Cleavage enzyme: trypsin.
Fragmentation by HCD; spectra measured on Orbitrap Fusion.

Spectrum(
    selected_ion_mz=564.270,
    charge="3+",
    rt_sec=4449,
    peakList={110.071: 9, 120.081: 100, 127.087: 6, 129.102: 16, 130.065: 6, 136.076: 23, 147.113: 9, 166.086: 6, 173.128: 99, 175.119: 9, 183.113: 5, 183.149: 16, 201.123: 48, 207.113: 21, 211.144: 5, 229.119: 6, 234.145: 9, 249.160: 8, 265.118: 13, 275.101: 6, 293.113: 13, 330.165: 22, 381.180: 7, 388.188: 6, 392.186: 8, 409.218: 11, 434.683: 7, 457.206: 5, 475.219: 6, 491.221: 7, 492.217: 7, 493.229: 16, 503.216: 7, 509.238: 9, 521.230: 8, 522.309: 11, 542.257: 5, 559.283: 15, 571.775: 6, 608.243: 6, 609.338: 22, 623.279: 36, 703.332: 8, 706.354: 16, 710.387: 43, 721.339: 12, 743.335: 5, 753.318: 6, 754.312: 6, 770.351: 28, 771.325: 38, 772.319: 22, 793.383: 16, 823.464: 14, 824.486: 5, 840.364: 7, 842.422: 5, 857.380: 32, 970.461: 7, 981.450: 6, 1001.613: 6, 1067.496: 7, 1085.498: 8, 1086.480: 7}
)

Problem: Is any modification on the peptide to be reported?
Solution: Yes, this peptide has oxidation on M12.

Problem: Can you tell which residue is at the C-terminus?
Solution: The residue is lysine (K).

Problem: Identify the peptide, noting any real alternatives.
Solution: {"SLEYLDLSFNQM[+15.9949]SK": "99%"}

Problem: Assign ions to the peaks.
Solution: {"Imm-F": 120.081, "y1-H2O": 129.102, "Imm-Y": 136.076, "y1": 147.113, "a2": 173.128, "b2-H2O": 183.113, "b2": 201.123, "internal LD": 229.119, "y2": 234.145, "internal EY-CO": 265.118, "internal EY-H2O": 275.101, "internal EY": 293.113, "b3": 330.165, "y3": 381.180, "b4-H2O": 475.219, "y4-NH3": 492.217, "b4": 493.229, "y4": 509.238, "y5-CH4SO": 559.283, "y5": 623.279, "b6-H2O": 703.332, "y6-CH4SO": 706.354, "b6": 721.339, "y6-NH3": 753.318, "y6": 770.351, "y13-H2O++": 793.383, "y7": 857.380, "y8": 970.461, "y9": 1085.498}

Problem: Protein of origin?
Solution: Lumican (Lum, P51886), residues 185 to 198.

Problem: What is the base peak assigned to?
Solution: m/z 120.081 is identified as Imm-F, representing the immonium ion of phenylalanine.

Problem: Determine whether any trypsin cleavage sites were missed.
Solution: Zero.